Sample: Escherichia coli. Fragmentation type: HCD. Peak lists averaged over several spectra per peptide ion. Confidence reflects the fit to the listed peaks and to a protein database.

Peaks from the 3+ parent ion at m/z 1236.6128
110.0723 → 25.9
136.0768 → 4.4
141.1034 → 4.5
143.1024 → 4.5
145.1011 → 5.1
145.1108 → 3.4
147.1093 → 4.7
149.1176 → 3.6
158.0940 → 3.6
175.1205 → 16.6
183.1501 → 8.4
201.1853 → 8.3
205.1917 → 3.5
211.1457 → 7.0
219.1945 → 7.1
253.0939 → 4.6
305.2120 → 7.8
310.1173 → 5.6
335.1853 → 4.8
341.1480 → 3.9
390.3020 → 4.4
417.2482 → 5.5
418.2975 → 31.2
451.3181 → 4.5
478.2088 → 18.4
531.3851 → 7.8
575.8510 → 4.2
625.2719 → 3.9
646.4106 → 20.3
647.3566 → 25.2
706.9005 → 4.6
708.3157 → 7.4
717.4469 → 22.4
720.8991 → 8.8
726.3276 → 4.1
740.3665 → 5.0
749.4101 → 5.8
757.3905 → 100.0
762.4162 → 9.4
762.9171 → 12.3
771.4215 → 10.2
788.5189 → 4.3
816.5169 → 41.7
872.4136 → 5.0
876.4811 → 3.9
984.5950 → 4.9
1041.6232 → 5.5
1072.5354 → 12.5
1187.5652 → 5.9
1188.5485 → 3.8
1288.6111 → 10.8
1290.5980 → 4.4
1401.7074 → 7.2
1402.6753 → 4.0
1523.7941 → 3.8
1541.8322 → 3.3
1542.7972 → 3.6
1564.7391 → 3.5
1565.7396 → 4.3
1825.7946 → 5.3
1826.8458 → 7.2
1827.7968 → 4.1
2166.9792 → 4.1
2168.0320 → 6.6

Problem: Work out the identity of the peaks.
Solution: y1 +R 175.1205; y3 +LE 417.2482; y6 +PNE 757.3905; y7 +D 872.4136; y9 +SL 1072.5354; y10 +D 1187.5652; y11 +T 1288.6111; y12 +L 1401.7074; y13 +Y 1564.7391; y15 +TC(+57.02) 1825.7946; y18 +PLM 2166.9792; b1 +(+304.21)-I 418.2975; b2 +L 531.3851; b3 +D 646.4106; b4 +A 717.4469; b5 +V 816.5169; b7 +PA 984.5950; b8 +G 1041.6232; b10²⁺ +HD 647.3566; b11²⁺ +F 720.8991; b12 +T 1541.8322; b12²⁺ 771.4215; b14²⁺ +PL 876.4811; y1-NH3 158.0940; y6-NH3 740.3665; b12-H2O 1523.7941; b12-H2O²⁺ 762.4162; a1 390.3020; a5 788.5189; int. PL-CO 183.1501; int. PL 211.1457; int. HD 253.0939; int. GHD 310.1173; int. PNE 341.1480; int. PAGHD 478.2088; int. PAGHDF 625.2719; imm. H 110.0723; imm. Y 136.0768; whole tag 305.2120; b12-H2O²⁺ M+1 762.9171; y13 M+1 1565.7396

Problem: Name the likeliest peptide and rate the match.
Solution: (+304.21)-ILDAVPAGHDFTPLMTC(+57.02)YLTDSLDPNELER
Confidence: 99%
Other possibilities: n/a

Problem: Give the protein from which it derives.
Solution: Dihydroorotase (pyrC, P05020), residues 63 to 92.